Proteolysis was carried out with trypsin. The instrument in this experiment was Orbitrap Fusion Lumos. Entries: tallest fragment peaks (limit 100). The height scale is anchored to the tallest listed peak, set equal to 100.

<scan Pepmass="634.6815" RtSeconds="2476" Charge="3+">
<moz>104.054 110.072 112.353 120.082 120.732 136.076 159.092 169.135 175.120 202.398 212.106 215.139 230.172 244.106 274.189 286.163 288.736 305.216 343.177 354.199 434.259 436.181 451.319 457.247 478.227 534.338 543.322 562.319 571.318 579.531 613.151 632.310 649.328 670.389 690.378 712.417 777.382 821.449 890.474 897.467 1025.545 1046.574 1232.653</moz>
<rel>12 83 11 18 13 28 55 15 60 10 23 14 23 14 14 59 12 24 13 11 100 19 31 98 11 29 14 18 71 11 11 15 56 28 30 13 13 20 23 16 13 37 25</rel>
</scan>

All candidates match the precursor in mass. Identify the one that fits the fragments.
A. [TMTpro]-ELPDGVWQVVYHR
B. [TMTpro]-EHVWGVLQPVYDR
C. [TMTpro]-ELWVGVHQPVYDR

Choice B ([TMTpro]-EHVWGVLQPVYDR). Matches among the b and y ions: 2 for A, 11 for B and 4 for C.

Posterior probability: 99%
Peak identities: 434.259 b1, 457.247 b5²⁺, 110.072 imm(H), 571.318 b2, 175.120 y1, 286.163 b2²⁺, 649.328 y5, 159.092 imm(W), 1046.574 y9, 670.389 b3, 136.076 imm(Y), 1232.653 y10, 305.216 tag ion, 890.474 y7, 436.181 y3-NH3, 632.310 y5-NH3, 543.322 a2, 343.177 internal VWG, 777.382 y6